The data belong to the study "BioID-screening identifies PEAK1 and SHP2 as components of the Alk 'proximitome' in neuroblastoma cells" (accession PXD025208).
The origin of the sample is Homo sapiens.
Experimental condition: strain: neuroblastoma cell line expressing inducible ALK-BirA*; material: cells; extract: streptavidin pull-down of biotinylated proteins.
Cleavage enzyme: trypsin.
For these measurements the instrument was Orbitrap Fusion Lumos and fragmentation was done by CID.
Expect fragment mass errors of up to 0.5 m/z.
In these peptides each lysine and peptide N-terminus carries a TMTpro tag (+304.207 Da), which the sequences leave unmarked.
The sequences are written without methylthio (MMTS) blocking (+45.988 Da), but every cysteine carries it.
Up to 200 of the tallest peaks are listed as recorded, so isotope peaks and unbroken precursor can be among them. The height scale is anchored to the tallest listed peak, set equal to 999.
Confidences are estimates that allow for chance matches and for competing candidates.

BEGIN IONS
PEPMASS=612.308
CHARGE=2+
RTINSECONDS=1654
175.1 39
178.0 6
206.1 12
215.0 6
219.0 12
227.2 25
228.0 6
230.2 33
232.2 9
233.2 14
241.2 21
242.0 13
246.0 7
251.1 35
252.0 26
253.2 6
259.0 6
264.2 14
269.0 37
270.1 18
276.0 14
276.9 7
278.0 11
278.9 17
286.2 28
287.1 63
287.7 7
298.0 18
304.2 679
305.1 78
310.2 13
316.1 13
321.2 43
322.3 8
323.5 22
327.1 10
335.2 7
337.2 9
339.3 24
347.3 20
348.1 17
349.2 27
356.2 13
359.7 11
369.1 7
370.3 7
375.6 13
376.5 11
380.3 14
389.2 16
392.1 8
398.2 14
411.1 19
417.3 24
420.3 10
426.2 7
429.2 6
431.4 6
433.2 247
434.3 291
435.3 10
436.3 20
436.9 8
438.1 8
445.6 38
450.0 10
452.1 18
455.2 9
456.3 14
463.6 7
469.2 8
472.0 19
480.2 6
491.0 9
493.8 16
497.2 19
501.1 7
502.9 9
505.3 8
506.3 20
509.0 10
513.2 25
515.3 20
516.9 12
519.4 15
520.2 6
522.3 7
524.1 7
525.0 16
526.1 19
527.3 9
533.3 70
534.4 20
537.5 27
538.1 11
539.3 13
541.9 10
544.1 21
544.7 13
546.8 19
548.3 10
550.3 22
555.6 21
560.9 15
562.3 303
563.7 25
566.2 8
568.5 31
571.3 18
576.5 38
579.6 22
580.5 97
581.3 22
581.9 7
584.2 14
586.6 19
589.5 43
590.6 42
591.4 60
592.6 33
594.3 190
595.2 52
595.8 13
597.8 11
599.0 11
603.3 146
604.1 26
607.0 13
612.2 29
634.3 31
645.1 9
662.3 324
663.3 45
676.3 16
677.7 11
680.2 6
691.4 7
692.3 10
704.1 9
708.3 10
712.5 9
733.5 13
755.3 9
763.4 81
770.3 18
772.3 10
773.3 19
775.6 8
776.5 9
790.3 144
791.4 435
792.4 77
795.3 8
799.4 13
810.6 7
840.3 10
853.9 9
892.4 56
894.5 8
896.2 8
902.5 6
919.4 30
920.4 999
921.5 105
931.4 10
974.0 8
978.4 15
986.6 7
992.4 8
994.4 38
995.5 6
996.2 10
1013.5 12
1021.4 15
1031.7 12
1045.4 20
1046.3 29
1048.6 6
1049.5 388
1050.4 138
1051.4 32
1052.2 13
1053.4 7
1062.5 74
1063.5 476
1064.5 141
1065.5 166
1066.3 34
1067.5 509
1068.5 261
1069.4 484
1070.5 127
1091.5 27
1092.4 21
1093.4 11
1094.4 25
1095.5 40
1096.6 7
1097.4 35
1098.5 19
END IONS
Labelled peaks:
175.1	y1
304.2	y2
433.2	y3
562.3	y4
790.3	y6
434.3	b1
533.3	b2
662.3	b3
791.4	b4
920.4	b5
1049.5	b6
286.2	y2-H2O
287.1	y2-NH3
515.3	b2-H2O
634.3	a3
763.4	a4
603.3	precursor-H2O^2
435.3	b1 iso1
534.4	b2 iso1
663.3	b3 iso1
792.4	b4 iso1
921.5	b5 iso1
1050.4	b6 iso1
Peptide: EVEEEER
Confidence: near certain
Competing matches: nothing close
Modified residues: only the fixed ones | Molecular formula: C44[13C]7H83N11[15N]2O21 | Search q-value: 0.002 | Precursor neutral mass: 1222.601 Da